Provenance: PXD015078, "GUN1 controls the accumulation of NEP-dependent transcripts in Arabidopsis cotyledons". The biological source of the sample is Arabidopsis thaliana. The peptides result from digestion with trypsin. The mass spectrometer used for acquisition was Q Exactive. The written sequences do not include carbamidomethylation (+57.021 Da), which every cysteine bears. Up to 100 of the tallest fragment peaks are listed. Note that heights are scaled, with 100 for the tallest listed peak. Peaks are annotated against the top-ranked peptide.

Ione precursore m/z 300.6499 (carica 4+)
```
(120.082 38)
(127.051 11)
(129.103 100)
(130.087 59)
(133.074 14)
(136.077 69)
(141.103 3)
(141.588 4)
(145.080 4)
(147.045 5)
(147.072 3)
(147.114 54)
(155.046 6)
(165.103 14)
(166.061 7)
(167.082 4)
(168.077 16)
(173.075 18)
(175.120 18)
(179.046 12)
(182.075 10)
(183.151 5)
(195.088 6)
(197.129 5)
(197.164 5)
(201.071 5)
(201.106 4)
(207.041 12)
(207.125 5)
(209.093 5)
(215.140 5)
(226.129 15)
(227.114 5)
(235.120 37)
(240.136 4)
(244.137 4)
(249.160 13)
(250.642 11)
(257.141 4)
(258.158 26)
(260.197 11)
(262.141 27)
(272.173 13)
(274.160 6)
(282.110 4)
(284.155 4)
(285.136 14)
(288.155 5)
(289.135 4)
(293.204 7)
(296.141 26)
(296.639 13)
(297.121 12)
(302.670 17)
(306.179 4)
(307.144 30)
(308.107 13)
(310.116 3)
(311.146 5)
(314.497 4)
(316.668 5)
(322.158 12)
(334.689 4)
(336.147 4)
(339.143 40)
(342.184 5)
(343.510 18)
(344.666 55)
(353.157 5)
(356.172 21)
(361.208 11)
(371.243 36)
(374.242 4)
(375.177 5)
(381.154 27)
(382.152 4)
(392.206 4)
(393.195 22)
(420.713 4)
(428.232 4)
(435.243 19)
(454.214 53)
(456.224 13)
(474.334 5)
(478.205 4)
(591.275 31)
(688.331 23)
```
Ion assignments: 147.114 (y1) | 307.144 (y2) | 454.214 (y3) | 591.275 (y4) | 296.141 (y4++) | 688.331 (y5) | 344.666 (y5++) | 393.195 (y6++) | 314.497 (y7+++) | 343.510 (y8+++) | 129.103 (y1-H2O) | 130.087 (y1-NH3) | 289.135 (y2-H2O) | 155.046 (b2-NH3) | 120.082 (imm. F)
Possible identities:
1. NGSRPPHFCK (confidence 0.99)
Mods: only the fixed ones
Formula: C51H78N18O14S
Calculated mass: 1198.5666 Da
Residues the ladder does not order: N1-G2